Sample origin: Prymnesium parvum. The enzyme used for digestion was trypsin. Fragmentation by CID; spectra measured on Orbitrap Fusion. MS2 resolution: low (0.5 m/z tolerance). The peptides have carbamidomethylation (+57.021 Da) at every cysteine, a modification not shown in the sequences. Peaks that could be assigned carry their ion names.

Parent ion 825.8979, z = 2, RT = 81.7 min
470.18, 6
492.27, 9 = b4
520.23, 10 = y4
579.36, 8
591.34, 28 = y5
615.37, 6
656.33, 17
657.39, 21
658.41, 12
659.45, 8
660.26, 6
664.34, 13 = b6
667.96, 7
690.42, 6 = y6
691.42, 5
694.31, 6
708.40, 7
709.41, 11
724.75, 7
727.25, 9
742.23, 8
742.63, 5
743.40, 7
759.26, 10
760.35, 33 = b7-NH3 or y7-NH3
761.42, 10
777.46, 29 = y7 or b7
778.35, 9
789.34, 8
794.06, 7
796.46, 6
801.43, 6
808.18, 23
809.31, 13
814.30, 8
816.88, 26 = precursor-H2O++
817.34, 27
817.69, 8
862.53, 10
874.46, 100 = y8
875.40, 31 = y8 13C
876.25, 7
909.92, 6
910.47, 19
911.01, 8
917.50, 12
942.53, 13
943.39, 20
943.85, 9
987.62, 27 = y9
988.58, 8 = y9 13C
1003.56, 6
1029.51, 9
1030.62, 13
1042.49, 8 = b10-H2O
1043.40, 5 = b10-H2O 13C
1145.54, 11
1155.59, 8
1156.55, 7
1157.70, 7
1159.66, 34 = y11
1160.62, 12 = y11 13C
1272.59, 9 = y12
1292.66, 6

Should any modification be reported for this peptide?
The answer is no.

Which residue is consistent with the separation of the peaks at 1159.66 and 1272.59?
Spacing 112.93 -> leucine or isoleucine (L/I), residue mass 113.08.

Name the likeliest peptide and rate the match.
YTNLGDLPSVATEDR - almost certain, 99%